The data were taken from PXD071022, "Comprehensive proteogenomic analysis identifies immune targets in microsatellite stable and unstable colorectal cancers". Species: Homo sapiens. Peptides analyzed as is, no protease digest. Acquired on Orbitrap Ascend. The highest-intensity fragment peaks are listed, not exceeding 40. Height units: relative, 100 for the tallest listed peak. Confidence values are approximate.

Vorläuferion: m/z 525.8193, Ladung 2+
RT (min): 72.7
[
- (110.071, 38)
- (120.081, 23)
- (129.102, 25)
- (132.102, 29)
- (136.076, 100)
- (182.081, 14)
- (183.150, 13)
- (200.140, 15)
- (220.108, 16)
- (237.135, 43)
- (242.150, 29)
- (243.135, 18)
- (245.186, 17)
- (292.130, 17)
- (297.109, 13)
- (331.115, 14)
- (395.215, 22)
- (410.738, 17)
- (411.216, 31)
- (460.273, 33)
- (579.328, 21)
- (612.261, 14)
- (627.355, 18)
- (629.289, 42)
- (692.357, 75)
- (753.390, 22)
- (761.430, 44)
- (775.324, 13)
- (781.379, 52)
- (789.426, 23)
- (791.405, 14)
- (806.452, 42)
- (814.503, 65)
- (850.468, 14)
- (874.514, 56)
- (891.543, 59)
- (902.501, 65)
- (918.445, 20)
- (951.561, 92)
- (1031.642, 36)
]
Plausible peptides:
1) VHDKVLNLI [likely]
2) VHTQLINLL [long shot]
The fragments do not clearly separate these candidates.
Ion assignments for the leading candidate:
mz,ion
110.071,imm(H)
132.102,y1
237.135,b2
245.186,y2
395.215,b7-NH3++
460.273,b8++
579.328,b5
789.426,b7-NH3
806.452,b7
814.503,y7
902.501,b8-NH3
951.561,y8